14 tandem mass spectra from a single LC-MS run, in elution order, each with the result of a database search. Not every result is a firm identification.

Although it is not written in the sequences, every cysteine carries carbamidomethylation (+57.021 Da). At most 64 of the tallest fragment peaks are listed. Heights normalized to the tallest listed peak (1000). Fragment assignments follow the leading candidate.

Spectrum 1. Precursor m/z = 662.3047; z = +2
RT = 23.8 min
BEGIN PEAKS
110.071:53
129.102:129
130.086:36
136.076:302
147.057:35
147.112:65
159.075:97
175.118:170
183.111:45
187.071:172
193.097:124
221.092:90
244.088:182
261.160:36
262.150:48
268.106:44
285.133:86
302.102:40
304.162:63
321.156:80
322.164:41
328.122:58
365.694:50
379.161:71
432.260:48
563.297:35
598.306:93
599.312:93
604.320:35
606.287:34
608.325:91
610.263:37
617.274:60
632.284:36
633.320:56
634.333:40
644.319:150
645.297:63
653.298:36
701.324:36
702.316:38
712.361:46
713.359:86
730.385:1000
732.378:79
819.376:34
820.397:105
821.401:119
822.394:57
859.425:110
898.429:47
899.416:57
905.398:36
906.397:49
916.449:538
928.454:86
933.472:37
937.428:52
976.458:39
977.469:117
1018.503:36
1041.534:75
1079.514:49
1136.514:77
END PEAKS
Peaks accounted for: Imm-Y at 136.076, a2 at 159.075, y1 at 175.118, b2 at 187.071, GY-CO internal at 193.097, GY internal at 221.092, b3 at 244.088, y7^2 at 365.694, y4 at 432.260, y6 at 633.320, precursor-NH3^2 at 653.298, y7-H2O at 712.361, y7-NH3 at 713.359, y7 at 730.385, y8 at 859.425, y9-H2O at 898.429, y9-NH3 at 899.416, y9 at 916.449, y10 at 1079.514, y11 at 1136.514
Peptide matches:
- DAGYGEPSNGSIR picked at isotope +1, 99%
Observed mass: 1322.595 Da (M+1 peak)

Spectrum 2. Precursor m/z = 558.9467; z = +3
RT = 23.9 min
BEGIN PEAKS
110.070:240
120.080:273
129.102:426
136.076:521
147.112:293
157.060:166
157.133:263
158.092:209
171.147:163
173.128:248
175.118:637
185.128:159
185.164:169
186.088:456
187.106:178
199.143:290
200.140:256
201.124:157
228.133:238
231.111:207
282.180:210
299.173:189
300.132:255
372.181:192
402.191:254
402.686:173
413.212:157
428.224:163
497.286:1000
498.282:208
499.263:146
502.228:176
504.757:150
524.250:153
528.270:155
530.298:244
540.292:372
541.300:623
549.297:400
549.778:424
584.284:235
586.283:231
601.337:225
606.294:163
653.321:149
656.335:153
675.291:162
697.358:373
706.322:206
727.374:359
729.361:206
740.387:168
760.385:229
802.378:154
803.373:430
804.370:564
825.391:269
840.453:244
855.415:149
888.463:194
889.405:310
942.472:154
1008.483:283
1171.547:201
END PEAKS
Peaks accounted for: Imm-F at 120.080, Imm-Y at 136.076, a2 at 157.133, y1-NH3 at 158.092, y1 at 175.118, b2 at 185.128, b3 at 299.173, y7^2 at 428.224, b5-H2O at 499.263, b8-NH3 at 802.378, y7 at 855.415, b9-NH3 at 889.405, y8 at 942.472
Peptide matches:
- ALNAFTNSSTNSYKR picked at isotope +1, 40%
Observed mass: 1673.818 Da (M+1 peak)

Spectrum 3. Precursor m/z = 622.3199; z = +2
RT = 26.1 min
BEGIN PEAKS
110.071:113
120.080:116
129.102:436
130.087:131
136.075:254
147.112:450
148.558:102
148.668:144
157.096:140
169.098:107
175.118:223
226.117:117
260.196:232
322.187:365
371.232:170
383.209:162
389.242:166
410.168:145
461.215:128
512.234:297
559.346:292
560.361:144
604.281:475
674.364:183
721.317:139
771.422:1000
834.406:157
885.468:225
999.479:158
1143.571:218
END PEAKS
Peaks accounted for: a2 at 129.102, y1-NH3 at 130.087, y1 at 147.112, b2 at 157.096, b3-H2O at 226.117, y2 at 260.196, y3-H2O at 371.232, y3 at 389.242, PDGIE internal at 512.234, y5 at 559.346, y6 at 674.364, y7 at 771.422, y8 at 885.468, y11 at 1143.571
Peptide matches:
- VGSNNPDGIEIK picked at isotope +1, 99%
Observed mass: 1242.625 Da (M+1 peak)

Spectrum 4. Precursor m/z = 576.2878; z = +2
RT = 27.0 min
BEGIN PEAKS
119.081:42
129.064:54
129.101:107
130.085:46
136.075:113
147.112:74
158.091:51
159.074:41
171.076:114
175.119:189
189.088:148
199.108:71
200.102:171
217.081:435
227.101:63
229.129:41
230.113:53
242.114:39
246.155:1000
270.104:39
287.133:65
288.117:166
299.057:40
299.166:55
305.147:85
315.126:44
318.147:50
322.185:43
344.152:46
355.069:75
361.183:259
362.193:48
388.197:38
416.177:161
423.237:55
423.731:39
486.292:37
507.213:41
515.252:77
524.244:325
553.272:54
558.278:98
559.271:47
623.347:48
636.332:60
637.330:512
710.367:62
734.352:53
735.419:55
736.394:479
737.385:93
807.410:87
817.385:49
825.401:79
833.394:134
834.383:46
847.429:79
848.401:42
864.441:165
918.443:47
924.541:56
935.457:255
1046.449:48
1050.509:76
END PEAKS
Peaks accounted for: Imm-Y at 136.075, y1-NH3 at 158.091, y1 at 175.119, a2 at 189.088, AQ internal at 200.102, b2 at 217.081, y2-NH3 at 229.129, y2 at 246.155, b3-H2O at 270.104, b3 at 288.117, DAQ internal at 315.126, y3-NH3 at 344.152, y3 at 361.183, b4 at 416.177, y4-NH3 at 507.213, b5 at 515.252, y4 at 524.244, y5 at 637.330, y6 at 736.394, y7-NH3 at 847.429, y7 at 864.441, y9 at 1050.509
Peptide matches:
- TDAQVLYN[+0.9840]AR, 99%
Observed mass: 1150.561 Da

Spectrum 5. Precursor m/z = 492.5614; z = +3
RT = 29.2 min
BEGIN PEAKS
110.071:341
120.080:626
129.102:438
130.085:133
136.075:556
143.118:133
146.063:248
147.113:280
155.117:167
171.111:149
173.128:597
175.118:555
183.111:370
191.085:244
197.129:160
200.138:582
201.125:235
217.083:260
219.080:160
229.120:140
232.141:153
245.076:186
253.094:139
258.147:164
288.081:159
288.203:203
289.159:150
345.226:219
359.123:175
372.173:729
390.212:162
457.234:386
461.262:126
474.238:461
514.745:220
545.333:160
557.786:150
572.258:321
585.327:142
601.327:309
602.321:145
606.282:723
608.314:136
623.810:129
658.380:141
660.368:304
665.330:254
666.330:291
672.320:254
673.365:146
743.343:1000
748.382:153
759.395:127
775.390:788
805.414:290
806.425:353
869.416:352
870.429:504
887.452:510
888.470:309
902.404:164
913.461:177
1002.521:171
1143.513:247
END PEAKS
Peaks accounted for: Imm-H at 110.071, y1 at 175.118, a2 at 191.085, b2 at 219.080, y7^2 at 372.173, y4 at 390.212, y9^2 at 457.234, y5-NH3 at 474.238, y10^2 at 514.745, y11^2 at 572.258, y6 at 606.282, y13^2 at 672.320, y7 at 743.343, y9 at 913.461, y11 at 1143.513
Peptide matches:
- MSIDDGIHDTAGSR picked at isotope +1, 99%
Observed mass: 1474.662 Da (M+1 peak)

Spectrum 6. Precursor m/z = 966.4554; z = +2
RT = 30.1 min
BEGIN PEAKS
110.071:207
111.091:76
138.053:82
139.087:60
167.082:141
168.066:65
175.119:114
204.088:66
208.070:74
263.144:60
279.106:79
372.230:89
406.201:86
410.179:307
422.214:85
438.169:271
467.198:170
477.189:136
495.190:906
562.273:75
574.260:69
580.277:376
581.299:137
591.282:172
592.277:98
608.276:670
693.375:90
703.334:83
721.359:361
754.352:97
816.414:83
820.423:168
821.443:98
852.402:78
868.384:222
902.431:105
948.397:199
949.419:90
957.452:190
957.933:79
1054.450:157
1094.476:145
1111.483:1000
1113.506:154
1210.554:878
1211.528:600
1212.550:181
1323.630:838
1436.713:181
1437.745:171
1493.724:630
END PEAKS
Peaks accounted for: Imm-H at 110.071, y1 at 175.119, y4 at 406.201, a5 at 410.179, b5 at 438.169, a6 at 467.198, b6-H2O at 477.189, b6 at 495.190, y6-NH3 at 574.260, b13-H2O^2 at 580.277, y6 at 591.282, b7 at 608.276, b8 at 721.359, y7 at 754.352, b9 at 820.423, y8 at 868.384, precursor-NH3^2 at 957.452, y10 at 1054.450, y11 at 1111.483, y12 at 1210.554, y13 at 1323.630, y14 at 1436.713, y15 at 1493.724
Peptide matches:
- DAGGHGIIVGGENYGQGSSR picked at isotope +1, 99%
Observed mass: 1930.896 Da (M+1 peak)

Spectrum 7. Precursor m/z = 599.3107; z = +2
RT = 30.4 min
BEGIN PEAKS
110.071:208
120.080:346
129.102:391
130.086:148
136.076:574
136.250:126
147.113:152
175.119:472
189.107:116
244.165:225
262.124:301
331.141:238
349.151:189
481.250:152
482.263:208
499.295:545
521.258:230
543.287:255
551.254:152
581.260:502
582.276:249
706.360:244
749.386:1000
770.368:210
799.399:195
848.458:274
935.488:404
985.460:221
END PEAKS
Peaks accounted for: Imm-F at 120.080, Imm-Y at 136.076, y1 at 175.119, b2 at 262.124, b3-H2O at 331.141, b3 at 349.151, y4-NH3 at 482.263, y4 at 499.295, y6 at 749.386, y7 at 848.458, y8 at 935.488
Peptide matches:
- FNSVSYPVQR picked at isotope +1, 99%
Observed mass: 1196.607 Da (M+1 peak)

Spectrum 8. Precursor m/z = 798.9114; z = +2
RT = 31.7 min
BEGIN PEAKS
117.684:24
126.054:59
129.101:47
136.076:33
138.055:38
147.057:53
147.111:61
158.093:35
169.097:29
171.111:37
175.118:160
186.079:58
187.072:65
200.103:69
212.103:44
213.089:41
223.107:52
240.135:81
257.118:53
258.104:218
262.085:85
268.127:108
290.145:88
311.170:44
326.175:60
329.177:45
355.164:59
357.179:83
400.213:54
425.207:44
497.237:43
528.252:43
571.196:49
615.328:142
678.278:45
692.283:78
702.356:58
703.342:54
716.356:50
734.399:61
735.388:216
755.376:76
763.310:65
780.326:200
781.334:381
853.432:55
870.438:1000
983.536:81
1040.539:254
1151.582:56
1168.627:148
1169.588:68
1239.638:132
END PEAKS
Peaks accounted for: y1-NH3 at 158.093, PA internal at 169.097, y1 at 175.118, b2 at 187.072, AQ internal at 200.103, b3 at 258.104, b4 at 357.179, y7 at 615.328, y8 at 702.356, y9-H2O at 755.376, y10-NH3 at 853.432, y10 at 870.438, y11 at 983.536, y12 at 1040.539, y13-NH3 at 1151.582, y13 at 1168.627, y14 at 1239.638
Peptide matches:
- ADAVAQGLPASPGAASGR picked at isotope +1, 99%
Observed mass: 1595.808 Da (M+1 peak)

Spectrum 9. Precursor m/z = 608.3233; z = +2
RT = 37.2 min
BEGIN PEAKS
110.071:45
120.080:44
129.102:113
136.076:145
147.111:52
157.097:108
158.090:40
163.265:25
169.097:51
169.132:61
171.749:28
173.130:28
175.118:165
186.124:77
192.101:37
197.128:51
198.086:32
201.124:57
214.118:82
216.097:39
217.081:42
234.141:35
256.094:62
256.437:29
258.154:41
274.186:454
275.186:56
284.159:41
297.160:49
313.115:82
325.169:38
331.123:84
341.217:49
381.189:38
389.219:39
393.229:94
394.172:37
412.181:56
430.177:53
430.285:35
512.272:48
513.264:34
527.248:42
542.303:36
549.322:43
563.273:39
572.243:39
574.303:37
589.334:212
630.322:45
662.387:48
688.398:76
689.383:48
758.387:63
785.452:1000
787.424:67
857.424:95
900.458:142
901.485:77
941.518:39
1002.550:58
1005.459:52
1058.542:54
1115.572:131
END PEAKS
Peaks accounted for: a2 at 129.102, b2 at 157.097, y1-NH3 at 158.090, PV-CO internal at 169.132, SI-CO internal at 173.130, y1 at 175.118, a3 at 186.124, PV internal at 197.128, GGT-H2O internal at 198.086, SI internal at 201.124, b3 at 214.118, GGT internal at 216.097, TD internal at 217.081, y2 at 274.186, PVS internal at 284.159, b4-H2O at 297.160, GGTD internal at 331.123, y3 at 389.219, y7^2 at 393.229, b5-H2O at 412.181, PVSID internal at 512.272, b6 at 527.248, y5 at 589.334, y6 at 688.398, y7 at 785.452, y10 at 1058.542, y11 at 1115.572
Peptide matches:
- VGGTDPVSIDVR picked at isotope +1, 99%
Observed mass: 1214.632 Da (M+1 peak)

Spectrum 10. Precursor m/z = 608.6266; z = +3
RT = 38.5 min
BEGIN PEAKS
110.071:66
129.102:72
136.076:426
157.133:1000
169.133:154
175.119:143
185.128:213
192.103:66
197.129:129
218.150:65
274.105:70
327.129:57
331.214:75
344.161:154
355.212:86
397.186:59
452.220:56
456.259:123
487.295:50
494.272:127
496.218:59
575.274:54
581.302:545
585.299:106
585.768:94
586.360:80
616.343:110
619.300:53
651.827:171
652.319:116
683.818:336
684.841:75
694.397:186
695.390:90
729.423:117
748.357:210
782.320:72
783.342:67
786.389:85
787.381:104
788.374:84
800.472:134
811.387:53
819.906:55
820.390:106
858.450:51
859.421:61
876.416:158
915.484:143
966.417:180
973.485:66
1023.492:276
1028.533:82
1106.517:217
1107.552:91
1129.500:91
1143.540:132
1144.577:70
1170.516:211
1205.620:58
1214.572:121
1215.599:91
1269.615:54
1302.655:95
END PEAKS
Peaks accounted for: Imm-H at 110.071, Imm-Y at 136.076, a2 at 157.133, y1 at 175.119, b2 at 185.128, y3 at 331.214, y4 at 494.272, y5 at 581.302, y6 at 694.397, y16^2 at 876.416, b10 at 966.417, y9 at 1028.533, b11 at 1129.500, y10 at 1143.540, y11 at 1214.572
Peptide matches:
- AITEGHADGNYISYGVR picked at isotope +1, 99%
Observed mass: 1822.858 Da (M+1 peak)

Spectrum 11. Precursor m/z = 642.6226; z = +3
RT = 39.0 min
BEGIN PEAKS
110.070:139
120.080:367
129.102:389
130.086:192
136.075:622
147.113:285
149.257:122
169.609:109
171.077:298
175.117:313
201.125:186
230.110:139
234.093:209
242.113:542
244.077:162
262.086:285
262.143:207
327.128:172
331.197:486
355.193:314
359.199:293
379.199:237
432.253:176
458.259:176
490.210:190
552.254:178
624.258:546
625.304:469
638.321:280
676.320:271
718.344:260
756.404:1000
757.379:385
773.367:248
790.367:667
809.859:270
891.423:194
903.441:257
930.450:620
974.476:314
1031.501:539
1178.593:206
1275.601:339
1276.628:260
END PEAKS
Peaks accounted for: Imm-F at 120.080, y1 at 175.117, a2 at 234.093, b2-H2O at 244.077, b2 at 262.086, y3 at 432.253, y11^2 at 638.321, y5 at 676.320, y12^2 at 718.344, y6 at 790.367, y7 at 903.441, y8 at 974.476, y9 at 1031.501, y10 at 1178.593, y11 at 1275.601
Peptide matches:
- CTVECPFGAINEDEKR picked at isotope +1, 99%
Observed mass: 1924.846 Da (M+1 peak)

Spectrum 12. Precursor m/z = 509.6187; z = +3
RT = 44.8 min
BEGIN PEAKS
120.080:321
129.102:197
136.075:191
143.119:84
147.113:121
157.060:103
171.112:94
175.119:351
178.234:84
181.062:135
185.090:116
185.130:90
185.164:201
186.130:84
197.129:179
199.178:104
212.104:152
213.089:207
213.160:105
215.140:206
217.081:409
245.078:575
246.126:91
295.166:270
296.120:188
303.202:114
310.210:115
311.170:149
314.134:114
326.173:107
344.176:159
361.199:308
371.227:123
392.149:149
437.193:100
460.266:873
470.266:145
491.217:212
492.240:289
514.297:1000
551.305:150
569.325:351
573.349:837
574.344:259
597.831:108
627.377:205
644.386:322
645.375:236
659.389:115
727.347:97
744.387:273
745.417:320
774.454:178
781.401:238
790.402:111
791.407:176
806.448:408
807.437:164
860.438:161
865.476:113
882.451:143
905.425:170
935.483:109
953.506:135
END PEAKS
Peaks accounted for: y1 at 175.119, TPD internal at 314.134, y2-NH3 at 344.176, y2 at 361.199, b3 at 371.227, y3 at 460.266, b5 at 569.325, y4 at 573.349, y5 at 644.386, b7 at 781.401, b8 at 882.451, b9-H2O at 935.483, b9 at 953.506
Peptide matches:
- KIEPTPDTAIVWR picked at isotope +1, 99%
Observed mass: 1525.834 Da (M+1 peak)

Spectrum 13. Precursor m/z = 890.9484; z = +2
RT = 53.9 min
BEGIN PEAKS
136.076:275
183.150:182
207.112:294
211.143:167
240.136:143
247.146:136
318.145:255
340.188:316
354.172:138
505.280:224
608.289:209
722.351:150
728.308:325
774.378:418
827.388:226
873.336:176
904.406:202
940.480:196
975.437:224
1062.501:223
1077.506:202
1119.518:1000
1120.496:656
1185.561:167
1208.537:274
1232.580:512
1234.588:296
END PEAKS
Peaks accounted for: b2 at 247.146, y12-NH3^2 at 608.289, y8 at 904.406, y9 at 975.437, y10 at 1062.501, y11 at 1119.518, y12 at 1232.580
Peptide matches:
- VFSTLIGSAASAENQER picked at isotope +1, 90%
Observed mass: 1779.882 Da (M+1 peak)

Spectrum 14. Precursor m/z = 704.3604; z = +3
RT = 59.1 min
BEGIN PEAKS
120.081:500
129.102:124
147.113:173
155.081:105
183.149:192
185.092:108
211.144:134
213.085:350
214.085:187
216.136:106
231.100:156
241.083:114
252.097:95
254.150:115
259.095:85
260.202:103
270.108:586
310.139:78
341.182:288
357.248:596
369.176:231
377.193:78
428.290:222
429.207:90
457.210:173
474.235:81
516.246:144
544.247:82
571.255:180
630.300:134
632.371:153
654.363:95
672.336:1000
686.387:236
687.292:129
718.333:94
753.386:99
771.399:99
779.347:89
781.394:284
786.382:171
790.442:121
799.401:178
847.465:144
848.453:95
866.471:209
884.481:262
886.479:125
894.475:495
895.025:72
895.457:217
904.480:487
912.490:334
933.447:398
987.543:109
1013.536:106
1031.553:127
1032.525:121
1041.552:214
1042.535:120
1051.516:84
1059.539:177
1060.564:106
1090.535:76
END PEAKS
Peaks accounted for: Imm-F at 120.081, y1-H2O at 129.102, y1 at 147.113, PI-CO internal at 183.149, PI internal at 211.144, a2 at 231.100, b2-H2O at 241.083, b2 at 259.095, y2 at 260.202, y3 at 357.248, y4 at 428.290, b5-H2O at 571.255, y6 at 632.371, a7 at 771.399, b7-H2O at 781.394, y8 at 790.442, b7 at 799.401, y9 at 847.465, a8 at 884.481, y10-H2O at 886.479, b8-H2O at 894.475, b8-NH3 at 895.457, y10 at 904.480, b8 at 912.490, a9 at 1031.553, b9-H2O at 1041.552, b9-NH3 at 1042.535, y11 at 1051.516, b9 at 1059.539
Peptide matches:
- EESSRPIIFM[+15.9949]GGGTGFAPLK picked at isotope +1, 99%
Observed mass: 2110.059 Da (M+1 peak)

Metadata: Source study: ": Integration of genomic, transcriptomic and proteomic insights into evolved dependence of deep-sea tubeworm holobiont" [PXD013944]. Metaproteomic profiling of the symbiont-bearing trophosome of a methane-seep tubeworm, integrated with symbiont genome and holobiont transcriptome data, to study host-symbiont interdependence. Trophosome tissue from three individuals served as replicates; there are no experimental treatment groups. enzyme=trypsin. Run on LTQ Orbitrap.